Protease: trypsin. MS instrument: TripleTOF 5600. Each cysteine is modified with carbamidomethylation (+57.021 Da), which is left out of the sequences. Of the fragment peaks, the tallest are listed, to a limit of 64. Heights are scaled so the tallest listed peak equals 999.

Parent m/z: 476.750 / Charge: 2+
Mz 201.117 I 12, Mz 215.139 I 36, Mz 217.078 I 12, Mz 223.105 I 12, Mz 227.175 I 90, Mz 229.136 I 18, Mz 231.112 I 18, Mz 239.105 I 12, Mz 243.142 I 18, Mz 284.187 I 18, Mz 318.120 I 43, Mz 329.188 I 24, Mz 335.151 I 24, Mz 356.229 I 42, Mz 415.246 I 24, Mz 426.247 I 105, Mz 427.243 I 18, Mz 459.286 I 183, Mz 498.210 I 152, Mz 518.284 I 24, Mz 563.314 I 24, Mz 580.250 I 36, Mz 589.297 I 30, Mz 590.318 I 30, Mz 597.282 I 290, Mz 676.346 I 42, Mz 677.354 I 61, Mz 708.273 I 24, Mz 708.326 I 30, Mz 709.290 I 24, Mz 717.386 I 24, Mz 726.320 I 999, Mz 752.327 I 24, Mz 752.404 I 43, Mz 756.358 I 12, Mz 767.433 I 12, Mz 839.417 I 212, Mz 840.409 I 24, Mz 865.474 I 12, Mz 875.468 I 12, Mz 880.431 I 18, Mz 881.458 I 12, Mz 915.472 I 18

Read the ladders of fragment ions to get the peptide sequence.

Precursor: m/z 476.750; charge: 2+; neutral mass: 951.485 Da.

Beginning at water plus a proton (19.018), read the y ions from the C-terminus:
y2 335.151: +316.133 = perhaps C(+57.02) + R (order unknown)
y3 498.210: +163.059 = Y
y4 597.282: +99.072 = V
y5 726.320: +129.038 = E
y6 839.417: +113.097 = L/I
How far from the last y ion to MH+? 113.08 = L/I

So far the sequence reads LLEVY{316.133}, with masses in place of the unread parts. Any L could be I.

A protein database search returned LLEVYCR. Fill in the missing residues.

Gap 316.133 -> C(cam)R (316.132)
Calculated mass 951.485 Da; observed 951.485 Da.

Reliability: very high, 99%
Annotated peaks:
y5 726.320
y4 597.282
y6 839.417
y3 498.210
b2 227.175
y2-NH3 318.120
y4-NH3 580.250
y5-H2O 708.326
y5-NH3 709.290
y2 335.151